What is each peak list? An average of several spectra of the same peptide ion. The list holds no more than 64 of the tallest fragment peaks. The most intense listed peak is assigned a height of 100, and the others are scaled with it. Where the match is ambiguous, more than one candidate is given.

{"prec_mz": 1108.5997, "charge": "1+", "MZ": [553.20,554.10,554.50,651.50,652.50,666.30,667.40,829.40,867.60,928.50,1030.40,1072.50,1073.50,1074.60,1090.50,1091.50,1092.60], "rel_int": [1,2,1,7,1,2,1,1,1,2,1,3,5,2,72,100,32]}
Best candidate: QLSELIYSR
Reliability: 90%
Could also be: -
Elemental formula: C49H81N13O16; Theoretical neutral mass: 1107.5924 Da; Matched intensity: 77%; Bond coverage: 1 of 8; From protein: Methionine--tRNA ligase (metG, P00959); Organism: Escherichia coli; Order taken from the database: Q1-E4, L5-R9
Peaks accounted for:
  651.50 y5
  652.50 y5 isotope
  1090.50 precursor-H2O
  1091.50 precursor-NH3

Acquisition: Organism: Escherichia coli. Fragmentation was carried out by CID. MS2 resolution: low (0.5 m/z tolerance).